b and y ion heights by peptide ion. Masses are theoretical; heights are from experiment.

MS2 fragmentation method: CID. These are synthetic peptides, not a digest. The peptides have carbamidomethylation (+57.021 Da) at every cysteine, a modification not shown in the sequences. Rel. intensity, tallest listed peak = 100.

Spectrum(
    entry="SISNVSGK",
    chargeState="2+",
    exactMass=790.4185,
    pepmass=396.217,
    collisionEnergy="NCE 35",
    peaks={591.310: (100, "y6"), 201.123: (30, "b2"), 291.166: (2, "y3"), 504.278: (2, "y5"), 288.155: (2, "b3"), 588.299: (2, "b6"), 204.134: (2, "y2"), 390.235: (2, "y4"), 501.267: (1, "b5"), 352.701: (1, "y7²⁺"), 296.158: (1, "y6²⁺"), 147.113: (1, "y1"), 645.320: (1, "b7"), 704.394: (1, "y7"), 402.198: (1, "b4")}
)

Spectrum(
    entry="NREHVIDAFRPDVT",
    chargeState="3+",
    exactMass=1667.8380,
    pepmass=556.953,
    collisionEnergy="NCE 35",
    peaks={775.397: (100, "b13²⁺"), 920.447: (70, "y8"), 318.664: (63, "b5²⁺"), 537.253: (61, "b4"), 517.269: (54, "y9²⁺"), 432.720: (51, "b7²⁺"), 636.321: (43, "b5"), 375.206: (42, "b6²⁺"), 468.238: (28, "b8²⁺"), 1033.531: (25, "y9"), 805.420: (23, "y7"), 725.863: (20, "b12²⁺"), 734.383: (20, "y6"), 269.130: (17, "b4²⁺"), 619.823: (14, "b10²⁺"), 431.214: (8, "y4"), 587.315: (8, "y5"), 541.773: (6, "b9²⁺"), 864.432: (3, "b7"), 400.194: (3, "b3"), 749.405: (2, "b6"), 777.905: (2, "y13²⁺"), 460.727: (1, "y8²⁺"), 271.151: (1, "b2"), 219.134: (1, "y2"), 1132.600: (1, "y10"), 367.695: (1, "y6²⁺"), 699.854: (1, "y12²⁺"), 935.469: (1, "b8"), 403.214: (1, "y7²⁺"), 294.161: (1, "y5²⁺"), 668.349: (1, "b11²⁺"), 1082.538: (1, "b9")}
)

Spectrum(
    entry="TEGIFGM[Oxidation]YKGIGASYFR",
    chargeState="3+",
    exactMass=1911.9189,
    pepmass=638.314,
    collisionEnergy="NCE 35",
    peaks={841.922: (100, "y15²⁺"), 756.869: (70, "y13²⁺"), 683.335: (20, "y12²⁺"), 700.341: (17, "y6"), 231.098: (10, "b2"), 607.300: (8, "b11²⁺"), 813.411: (8, "y14²⁺"), 813.425: (8, "y7"), 401.203: (8, "b4"), 288.119: (7, "b3"), 572.283: (6, "y4"), 870.447: (5, "y8"), 548.271: (4, "b5"), 605.293: (4, "b6"), 906.443: (3, "y16²⁺"), 581.306: (2, "y10²⁺"), 550.758: (2, "b10²⁺"), 485.251: (2, "y3"), 522.247: (2, "b9²⁺"), 915.392: (2, "b8"), 671.329: (2, "b13²⁺"), 643.320: (1, "y5"), 1100.508: (1, "b10"), 654.824: (1, "y11²⁺"), 322.164: (1, "y5²⁺"), 322.187: (1, "y2"), 499.775: (1, "y9²⁺"), 435.727: (1, "y8²⁺"), 752.328: (1, "b7"), 407.216: (1, "y7²⁺"), 869.911: (1, "b16²⁺"), 1043.487: (1, "b9"), 1213.592: (1, "b11"), 796.377: (1, "b15²⁺"), 243.129: (1, "y3²⁺"), 998.542: (1, "y9"), 1341.651: (1, "b13"), 1161.605: (1, "y10")}
)

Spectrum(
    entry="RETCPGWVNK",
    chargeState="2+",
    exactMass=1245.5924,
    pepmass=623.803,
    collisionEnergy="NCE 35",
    peaks={986.451: (100, "b8"), 887.383: (68, "b7"), 547.229: (38, "b4"), 701.304: (37, "b6"), 1100.494: (30, "b9"), 261.156: (28, "y2"), 700.378: (26, "y6"), 360.224: (17, "y3"), 444.195: (15, "b7²⁺"), 430.708: (9, "y7²⁺"), 546.303: (8, "y4"), 493.729: (8, "b8²⁺"), 550.751: (7, "b9²⁺"), 860.408: (7, "y7"), 603.325: (5, "y5"), 387.199: (5, "b3"), 961.456: (4, "y8"), 1090.499: (4, "y9"), 286.151: (4, "b2"), 644.282: (3, "b5"), 351.155: (2, "b6²⁺"), 545.753: (1, "y9²⁺"), 481.232: (1, "y8²⁺"), 302.166: (1, "y5²⁺"), 322.645: (1, "b5²⁺")}
)

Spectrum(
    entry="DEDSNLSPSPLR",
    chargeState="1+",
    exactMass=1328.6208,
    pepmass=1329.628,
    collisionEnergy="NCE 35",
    peaks={970.532: (100, "y9"), 1214.601: (58, "y11"), 1085.559: (20, "y10"), 656.373: (4, "y6"), 883.500: (3, "y8"), 569.341: (3, "y5"), 769.457: (3, "y7"), 761.295: (1, "b7"), 385.256: (1, "y3"), 945.380: (1, "b9"), 674.263: (1, "b6"), 1155.516: (1, "b11"), 858.348: (1, "b8"), 1042.432: (1, "b10"), 561.179: (1, "b5"), 447.136: (1, "b4"), 472.288: (1, "y4")}
)

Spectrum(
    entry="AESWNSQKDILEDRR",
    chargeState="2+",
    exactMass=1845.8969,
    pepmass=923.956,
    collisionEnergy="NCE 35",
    peaks={823.916: (100, "y13²⁺"), 1046.454: (85, "b9"), 801.458: (51, "y6"), 1516.691: (47, "b13"), 331.220: (22, "y2"), 1672.792: (14, "b14"), 1401.664: (8, "b12"), 1159.538: (8, "b10"), 630.339: (7, "y10²⁺"), 803.332: (5, "b7"), 446.247: (5, "y3"), 931.427: (5, "b8"), 836.900: (4, "b14²⁺"), 687.360: (4, "y11²⁺"), 586.823: (4, "y9²⁺"), 1272.622: (3, "b11"), 780.400: (3, "y12²⁺"), 1044.580: (3, "y8"), 675.273: (3, "b6"), 888.437: (3, "y14²⁺"), 688.374: (3, "y5"), 588.241: (2, "b5"), 916.485: (1, "y7"), 1259.670: (1, "y10"), 575.290: (1, "y4"), 701.336: (1, "b12²⁺"), 1172.638: (1, "y9"), 522.793: (1, "y8²⁺"), 474.198: (1, "b4"), 1373.713: (1, "y11"), 288.119: (1, "b3"), 466.217: (1, "b8²⁺"), 580.273: (1, "b10²⁺"), 1646.824: (1, "y13")}
)

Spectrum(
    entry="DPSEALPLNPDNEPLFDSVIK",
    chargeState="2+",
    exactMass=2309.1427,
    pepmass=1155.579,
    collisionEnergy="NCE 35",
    peaks={1697.875: (100, "y15"), 1373.695: (77, "y12"), 613.283: (54, "b6"), 849.441: (30, "y15²⁺"), 937.463: (28, "b9"), 918.529: (24, "y8"), 1487.738: (19, "y13"), 905.983: (13, "y16²⁺"), 500.199: (12, "b5"), 823.420: (9, "b8"), 1392.628: (9, "b13"), 1049.539: (6, "y19²⁺"), 1098.065: (6, "y20²⁺"), 1047.572: (5, "y9"), 708.393: (5, "y6"), 1810.958: (4, "y16"), 1489.681: (4, "b14"), 1600.822: (4, "y14"), 561.324: (3, "y5"), 941.501: (3, "y17²⁺"), 446.297: (3, "y4"), 1161.615: (3, "y10"), 1263.585: (3, "b12"), 710.336: (2, "b7"), 1602.765: (2, "b15"), 1749.833: (2, "b16"), 1276.642: (2, "y11"), 744.372: (2, "y13²⁺"), 429.162: (2, "b4"), 1864.860: (1, "b17"), 1881.996: (1, "y17"), 1034.515: (1, "b10"), 821.477: (1, "y7"), 1951.892: (1, "b18"), 359.265: (1, "y3"), 687.351: (1, "y12²⁺"), 638.825: (1, "y11²⁺"), 800.914: (1, "y14²⁺")}
)

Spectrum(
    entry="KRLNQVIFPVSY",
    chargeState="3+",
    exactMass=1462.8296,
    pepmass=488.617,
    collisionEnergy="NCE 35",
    peaks={598.369: (100, "b10²⁺"), 641.885: (42, "b11²⁺"), 269.113: (22, "y2"), 182.081: (10, "y1"), 500.309: (2, "b8²⁺"), 426.774: (1, "b7²⁺"), 465.234: (1, "y4"), 548.835: (1, "b9²⁺"), 398.287: (1, "b3"), 370.232: (1, "b6²⁺"), 612.303: (1, "y5"), 640.389: (1, "b5"), 368.182: (1, "y3"), 668.375: (1, "y11²⁺"), 739.457: (1, "b6"), 512.330: (1, "b4"), 285.203: (1, "b2"), 256.669: (1, "b4²⁺"), 725.387: (1, "y6")}
)

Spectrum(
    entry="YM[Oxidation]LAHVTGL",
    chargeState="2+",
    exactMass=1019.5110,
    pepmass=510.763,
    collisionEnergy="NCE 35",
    peaks={710.420: (100, "y7"), 445.215: (68, "b8²⁺"), 832.402: (56, "b7"), 731.354: (44, "b6"), 311.106: (42, "b2"), 416.705: (38, "b7²⁺"), 597.336: (28, "y6"), 189.123: (25, "y2"), 889.424: (22, "b8"), 290.171: (21, "y3"), 424.190: (18, "b3"), 632.286: (16, "b5"), 526.298: (16, "y5"), 495.227: (11, "b4"), 389.239: (10, "y4"), 857.455: (6, "y8"), 366.181: (5, "b6²⁺"), 429.231: (5, "y8²⁺"), 355.713: (1, "y7²⁺"), 299.171: (1, "y6²⁺")}
)